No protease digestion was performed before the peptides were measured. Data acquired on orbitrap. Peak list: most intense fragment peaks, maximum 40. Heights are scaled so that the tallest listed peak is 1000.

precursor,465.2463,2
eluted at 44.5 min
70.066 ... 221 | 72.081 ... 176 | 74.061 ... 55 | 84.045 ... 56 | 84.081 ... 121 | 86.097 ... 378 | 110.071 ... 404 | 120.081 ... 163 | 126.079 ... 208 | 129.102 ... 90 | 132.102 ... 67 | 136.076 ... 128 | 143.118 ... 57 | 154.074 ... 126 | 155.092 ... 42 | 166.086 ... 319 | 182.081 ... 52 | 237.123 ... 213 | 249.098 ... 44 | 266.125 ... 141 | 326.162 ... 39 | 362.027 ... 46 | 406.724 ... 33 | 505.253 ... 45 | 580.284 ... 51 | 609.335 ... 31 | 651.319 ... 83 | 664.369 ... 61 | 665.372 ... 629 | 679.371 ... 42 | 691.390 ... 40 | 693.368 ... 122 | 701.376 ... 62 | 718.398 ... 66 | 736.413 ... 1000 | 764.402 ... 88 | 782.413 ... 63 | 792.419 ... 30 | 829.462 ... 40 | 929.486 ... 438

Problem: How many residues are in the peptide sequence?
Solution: It contains 8 residues.

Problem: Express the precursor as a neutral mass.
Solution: The expression (m/z − 1.00728) × 2 evaluates to 928.478 Da.

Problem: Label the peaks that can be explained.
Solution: 166.086 = y1, 237.123 = y2, 664.369 = y6, 792.419 = y7, 266.125 = b2, 580.284 = b5, 693.368 = b6, 764.402 = b7, 249.098 = b2-NH3, 505.253 = b4-H2O, 665.372 = a6, 736.413 = a7, 929.486 = p, 84.045 = immonium E-H2O, 84.081 = immonium K-NH3, 86.097 = immonium L/I, 110.071 = immonium H, 120.081 = immonium F

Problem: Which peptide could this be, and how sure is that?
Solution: HQKEGIAF, probability 99%

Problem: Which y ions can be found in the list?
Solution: y1, y2, y6 and y7.

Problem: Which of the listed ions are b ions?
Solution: b2, b5, b6 and b7.